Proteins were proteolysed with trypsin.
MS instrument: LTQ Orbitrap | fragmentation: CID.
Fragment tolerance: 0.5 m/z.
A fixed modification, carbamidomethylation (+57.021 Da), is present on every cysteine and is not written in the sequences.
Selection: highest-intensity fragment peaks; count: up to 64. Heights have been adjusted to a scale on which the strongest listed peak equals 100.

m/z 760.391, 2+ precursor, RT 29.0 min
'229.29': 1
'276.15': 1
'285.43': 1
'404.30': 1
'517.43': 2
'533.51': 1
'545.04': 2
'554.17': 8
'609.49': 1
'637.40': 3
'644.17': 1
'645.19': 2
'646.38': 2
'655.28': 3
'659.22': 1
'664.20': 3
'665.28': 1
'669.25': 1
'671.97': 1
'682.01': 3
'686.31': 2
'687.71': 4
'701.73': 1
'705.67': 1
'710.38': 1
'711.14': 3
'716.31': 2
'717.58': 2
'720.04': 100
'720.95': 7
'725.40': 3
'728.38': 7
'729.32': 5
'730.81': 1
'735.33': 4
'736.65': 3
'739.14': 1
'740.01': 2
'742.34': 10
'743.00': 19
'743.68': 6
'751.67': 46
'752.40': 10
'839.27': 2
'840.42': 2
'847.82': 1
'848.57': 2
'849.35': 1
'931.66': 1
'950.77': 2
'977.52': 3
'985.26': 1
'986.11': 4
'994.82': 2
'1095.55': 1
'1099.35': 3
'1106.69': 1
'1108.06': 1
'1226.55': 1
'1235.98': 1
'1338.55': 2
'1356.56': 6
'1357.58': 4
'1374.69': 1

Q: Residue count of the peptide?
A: A total of 13 residues.

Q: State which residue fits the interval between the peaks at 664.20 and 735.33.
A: The observed gap, 71.13, agrees with the residue mass of alanine (A), 71.04.

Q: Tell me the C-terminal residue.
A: K, that is, lysine.

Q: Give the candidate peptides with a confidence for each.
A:
1) QGVEEELAM(+15.99)LKEK - near certain

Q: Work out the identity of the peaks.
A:
m/z 554.17: y9^2
m/z 655.28: b6-17
m/z 664.20: y5
m/z 665.28: y5 M+1
m/z 735.33: y6
m/z 751.67: parent-18^2
m/z 977.52: y8
m/z 1099.35: b10-17
m/z 1356.56: b12-17
m/z 1357.58: b12-17 M+1

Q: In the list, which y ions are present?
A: y5, y6, y8 and y9.

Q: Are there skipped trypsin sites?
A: Yes; the enzyme missed 1, after K11.

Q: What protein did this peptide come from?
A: 73 kDa paraflagellar rod protein (PFRC, Q26789), residues 487 to 499.

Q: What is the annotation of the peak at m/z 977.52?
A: That's y8 at m/z 977.52, in other words the last 8 residues (ELAMLKEK), charge 1+.